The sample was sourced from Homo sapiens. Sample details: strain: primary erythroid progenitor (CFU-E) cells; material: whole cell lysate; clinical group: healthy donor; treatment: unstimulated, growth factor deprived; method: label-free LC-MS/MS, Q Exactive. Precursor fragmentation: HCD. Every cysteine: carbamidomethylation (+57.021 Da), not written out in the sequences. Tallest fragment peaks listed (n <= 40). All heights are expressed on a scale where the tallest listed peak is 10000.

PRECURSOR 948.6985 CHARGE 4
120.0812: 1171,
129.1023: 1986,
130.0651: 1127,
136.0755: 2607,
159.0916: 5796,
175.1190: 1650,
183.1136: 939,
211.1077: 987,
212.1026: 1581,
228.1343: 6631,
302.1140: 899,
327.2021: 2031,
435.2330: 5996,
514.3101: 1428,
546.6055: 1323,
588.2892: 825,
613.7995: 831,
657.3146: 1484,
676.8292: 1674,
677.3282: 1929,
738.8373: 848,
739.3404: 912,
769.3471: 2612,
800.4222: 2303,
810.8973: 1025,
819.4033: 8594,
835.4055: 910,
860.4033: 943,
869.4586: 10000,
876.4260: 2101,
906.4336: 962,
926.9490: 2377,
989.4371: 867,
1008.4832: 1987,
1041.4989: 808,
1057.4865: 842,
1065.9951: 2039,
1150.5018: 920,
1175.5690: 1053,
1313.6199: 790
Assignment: [Carbamyl]-TRLNVFKNDQDTWDYTNPNLSGQGDPGSNPNKR
Estimated confidence: 90%
Runners-up: none close
Formula: C160H243N51O57 | Mass error: -0.9 ppm | Matched intensity: 75% | Cleavages seen: 11 of 32 | From protein: Heterogeneous nuclear ribonucleoprotein L (HNRNPL, P14866) | Position in protein: 271-303 | Protein's organism: Homo sapiens | Measured neutral mass: 3790.765 Da | Stretches of unproven order: T1-W13, P18-L20, G22-Q23, G24-D25, P26-N29, P30-K32
Marked peaks:
120.0812: 1171 "imm. F",
129.1023: 1986 "n/a",
130.0651: 1127 "n/a",
136.0755: 2607 "imm. Y",
159.0916: 5796 "imm. W",
175.1190: 1650 "y(1)+",
183.1136: 939 "n/a",
211.1077: 987 "n/a",
212.1026: 1581 "internal-NP",
228.1343: 6631 "internal-LN",
302.1140: 899 "internal-WD",
327.2021: 2031 "internal-LNV",
435.2330: 5996 "y(8)++",
514.3101: 1428 "y(4)+",
546.6055: 1323 "y(16)+++",
588.2892: 825 "n/a",
613.7995: 831 "y(12)++",
657.3146: 1484 "y(13)++",
676.8292: 1674 "n/a",
677.3282: 1929 "n/a",
738.8373: 848 "n/a",
739.3404: 912 "n/a",
769.3471: 2612 "n/a",
800.4222: 2303 "n/a",
810.8973: 1025 "y(16)-NH3++",
819.4033: 8594 "y(16)++",
835.4055: 910 "n/a",
860.4033: 943 "n/a",
869.4586: 10000 "y(8)+",
876.4260: 2101 "y(17)++",
906.4336: 962 "n/a",
926.9490: 2377 "y(18)++",
989.4371: 867 "n/a",
1008.4832: 1987 "y(19)++",
1041.4989: 808 "y(10)+",
1057.4865: 842 "y(20)-NH3++",
1065.9951: 2039 "y(20)++",
1150.5018: 920 "n/a",
1175.5690: 1053 "n/a",
1313.6199: 790 "y(13)+"